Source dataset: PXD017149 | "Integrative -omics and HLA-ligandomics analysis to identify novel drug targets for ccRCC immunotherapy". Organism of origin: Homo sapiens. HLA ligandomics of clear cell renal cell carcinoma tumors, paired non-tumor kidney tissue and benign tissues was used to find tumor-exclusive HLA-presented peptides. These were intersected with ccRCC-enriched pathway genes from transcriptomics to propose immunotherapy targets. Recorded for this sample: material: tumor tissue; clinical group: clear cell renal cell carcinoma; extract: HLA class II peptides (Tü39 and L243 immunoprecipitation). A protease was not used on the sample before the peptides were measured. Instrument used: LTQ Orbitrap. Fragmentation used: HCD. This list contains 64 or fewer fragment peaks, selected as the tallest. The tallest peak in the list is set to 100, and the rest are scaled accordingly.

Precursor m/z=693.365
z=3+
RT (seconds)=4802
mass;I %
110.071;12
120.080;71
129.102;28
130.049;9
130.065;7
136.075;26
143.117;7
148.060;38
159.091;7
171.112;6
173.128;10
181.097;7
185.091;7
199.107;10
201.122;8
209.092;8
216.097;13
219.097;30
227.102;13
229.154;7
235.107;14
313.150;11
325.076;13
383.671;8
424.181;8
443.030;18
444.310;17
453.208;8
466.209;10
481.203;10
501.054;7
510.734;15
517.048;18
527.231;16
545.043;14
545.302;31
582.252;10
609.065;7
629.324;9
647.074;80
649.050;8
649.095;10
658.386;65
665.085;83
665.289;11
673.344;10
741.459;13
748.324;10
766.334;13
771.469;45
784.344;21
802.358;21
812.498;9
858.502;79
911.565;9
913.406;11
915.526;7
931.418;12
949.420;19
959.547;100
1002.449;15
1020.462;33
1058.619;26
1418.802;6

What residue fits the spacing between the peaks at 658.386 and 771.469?
The gap is 113.083, which matches leucine or isoleucine (L/I), residue mass 113.084.

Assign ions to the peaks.
148.060 is y1 +E | 219.097 is y2 +A | 545.302 is y5 +RVA | 658.386 is y6 +L | 771.469 is y7 +I | 858.502 is y8 +S | 959.547 is y9 +T | 1058.619 is y10 +V | 227.102 is b2 +EP | 802.358 is b8 | 949.420 is b9 +F | 1020.462 is b10 +A | 130.049 is y1-18 | 209.092 is b2-18 | 424.181 is b4-18 | 481.203 is b5-18 | 582.252 is b6-18 | 784.344 is b8-18 | 931.418 is b9-18 | 1002.449 is b10-18 | 199.107 is a2 | 143.117 is internal-AV-28 | 171.112 is internal-AV | 173.128 is internal-VT-28 | 185.091 is internal-PS | 201.122 is internal-VT | 216.097 is internal-SQ | 313.150 is internal-PSQ | 120.080 is immonium F

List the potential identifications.
* EPSQGTTTFAVTSILRVAAE: 0.99